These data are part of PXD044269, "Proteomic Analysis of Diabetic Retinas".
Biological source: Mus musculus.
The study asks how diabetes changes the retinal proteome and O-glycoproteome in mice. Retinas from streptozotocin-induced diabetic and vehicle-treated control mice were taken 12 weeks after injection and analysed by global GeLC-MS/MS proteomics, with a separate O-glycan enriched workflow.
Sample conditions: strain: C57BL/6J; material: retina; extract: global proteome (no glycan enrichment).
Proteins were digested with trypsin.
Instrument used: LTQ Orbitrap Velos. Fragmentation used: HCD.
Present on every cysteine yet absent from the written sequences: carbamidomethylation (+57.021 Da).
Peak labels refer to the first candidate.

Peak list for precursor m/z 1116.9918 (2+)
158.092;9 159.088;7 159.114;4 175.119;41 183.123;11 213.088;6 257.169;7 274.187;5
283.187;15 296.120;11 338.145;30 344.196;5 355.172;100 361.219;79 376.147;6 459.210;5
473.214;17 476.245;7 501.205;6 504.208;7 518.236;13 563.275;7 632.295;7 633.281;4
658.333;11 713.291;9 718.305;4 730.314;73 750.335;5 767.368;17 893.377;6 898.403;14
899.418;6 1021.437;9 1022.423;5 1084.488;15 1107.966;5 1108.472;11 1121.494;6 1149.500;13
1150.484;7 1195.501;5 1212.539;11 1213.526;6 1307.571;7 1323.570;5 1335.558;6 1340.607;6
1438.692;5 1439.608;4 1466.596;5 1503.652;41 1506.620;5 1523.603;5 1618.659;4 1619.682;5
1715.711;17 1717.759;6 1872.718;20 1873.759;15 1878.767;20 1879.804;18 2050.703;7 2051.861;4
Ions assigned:
y1 +R	175.12
y2 +V	274.19
y3 +S	361.22
y4 +D	476.25
y5 +S	563.28
y7 +GF	767.37
y8 +M	898.40
y9 +W	1084.49
y10 +Q	1212.54
y11 +Q	1340.61
y12 +Y	1503.65
b1 +[+26.0157]-R	183.12
b3 +GD	355.17
b4 +Y	518.24
b6 +PD	730.31
b7 +Y	893.38
b8 +Q	1021.44
b9 +Q	1149.50
b10 +W	1335.56
b11 +M	1466.60
y1-NH3	158.09
y3-NH3	344.20
y7-NH3	750.34
y10-NH3	1195.50
y11-NH3	1323.57
b3-NH3	338.15
b4-NH3	501.21
b6-NH3	713.29
b12-NH3	1506.62
a9	1121.49
a10	1307.57
prec-H2O(2+)	1107.97
prec-NH3(2+)	1108.47
int(PD)	213.09
int(DYP)	376.15
int(PDYQ)	504.21
Top hit: [+26.0157]-RGDYPDYQQWMGFSDSVR
Confidence: fairly high, 90%
Mods: an acetaldehyde adduct on the N-terminus; Monoisotopic mass: 2231.9695 Da; Matched intensity: 71%; Bonds covered: 14 of 17; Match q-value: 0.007; Neutral mass: 2231.969 Da